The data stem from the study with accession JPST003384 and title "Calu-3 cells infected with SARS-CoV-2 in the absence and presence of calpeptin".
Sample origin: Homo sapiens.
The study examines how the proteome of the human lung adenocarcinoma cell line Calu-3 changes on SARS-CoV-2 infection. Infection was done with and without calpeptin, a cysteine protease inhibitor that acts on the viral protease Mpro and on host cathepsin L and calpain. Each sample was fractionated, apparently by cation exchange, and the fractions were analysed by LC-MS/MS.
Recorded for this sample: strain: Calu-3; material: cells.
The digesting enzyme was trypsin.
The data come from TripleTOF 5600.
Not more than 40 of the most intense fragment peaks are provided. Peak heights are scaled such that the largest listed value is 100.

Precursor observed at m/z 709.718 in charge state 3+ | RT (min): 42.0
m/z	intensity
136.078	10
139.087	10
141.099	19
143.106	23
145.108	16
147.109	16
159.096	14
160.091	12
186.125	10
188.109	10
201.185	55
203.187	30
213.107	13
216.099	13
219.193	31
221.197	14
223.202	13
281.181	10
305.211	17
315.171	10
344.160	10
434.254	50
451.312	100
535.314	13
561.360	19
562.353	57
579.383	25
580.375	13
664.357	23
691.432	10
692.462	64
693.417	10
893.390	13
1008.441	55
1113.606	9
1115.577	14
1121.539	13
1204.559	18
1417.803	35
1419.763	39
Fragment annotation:
- 451.312: y1+ +K(+304.21)
- 579.383: y2+ +Q
- 692.462: y3+ +I
- 434.254: b1+ +(+304.21)-E
- 664.357: b3+ +TE
- 1008.441: b6+ +NDD
- 1121.539: b7+ +L
- 562.353: y2-NH3+
- 1204.559: b8-H2O+
- 216.099: int. TN
- 305.211: whole tag
ID: (+304.21)-ETENDDLTNVIQK(+304.21) (very high, 99%)
Modified residues: an iTRAQ 8-plex tag on the N-terminus and an iTRAQ 8-plex tag on K13
Formula: C76[13C]14H151N23[15N]2O33
Monoisotopic mass: 2126.1317 Da
Explained intensity: 46%
Bonds covered: 7 of 12
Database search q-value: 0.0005
Source protein: Importin-7 (IPO7, O95373)
Protein positions: 552-564
Neutral mass: 2126.132 Da